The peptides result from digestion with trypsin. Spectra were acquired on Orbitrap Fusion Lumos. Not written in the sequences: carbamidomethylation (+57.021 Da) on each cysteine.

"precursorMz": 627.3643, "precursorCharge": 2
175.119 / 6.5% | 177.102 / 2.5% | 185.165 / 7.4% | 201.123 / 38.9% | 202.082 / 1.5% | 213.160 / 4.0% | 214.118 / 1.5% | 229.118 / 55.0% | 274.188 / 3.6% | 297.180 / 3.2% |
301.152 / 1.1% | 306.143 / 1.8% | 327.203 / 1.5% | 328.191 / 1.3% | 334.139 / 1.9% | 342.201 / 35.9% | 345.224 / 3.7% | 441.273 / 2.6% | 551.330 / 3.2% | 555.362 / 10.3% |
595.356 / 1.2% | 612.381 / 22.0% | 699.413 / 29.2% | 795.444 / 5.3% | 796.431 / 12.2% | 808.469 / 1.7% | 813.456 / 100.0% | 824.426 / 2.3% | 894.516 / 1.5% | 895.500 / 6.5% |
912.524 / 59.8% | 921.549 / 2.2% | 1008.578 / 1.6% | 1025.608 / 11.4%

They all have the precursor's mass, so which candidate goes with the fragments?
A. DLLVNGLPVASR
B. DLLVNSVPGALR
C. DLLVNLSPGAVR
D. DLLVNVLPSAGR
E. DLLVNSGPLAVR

The peptide is DLLVNSGPLAVR (E). Matches (b and y ions) = 9 for A, 10 for B, 10 for C, 8 for D and 12 for E.

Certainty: secure
Fragment assignments: 813.46 -> y8 | 912.52 -> y9 | 229.12 -> b2 | 201.12 -> a2 | 342.20 -> b3 | 699.41 -> y7 | 612.38 -> y6 | 1025.61 -> y10 | 555.36 -> y5 | 185.17 -> int LV-CO | 895.50 -> y9-NH3 | 175.12 -> y1 | 795.44 -> y8-H2O | 213.16 -> int LV | 345.22 -> y3 | 274.19 -> y2 | 441.27 -> b4 | 1008.58 -> y10-NH3 | 327.20 -> int LVN | 202.08 -> int NS | 894.52 -> y9-H2O | 214.12 -> int VN | 595.36 -> y6-NH3 | 301.15 -> int VNS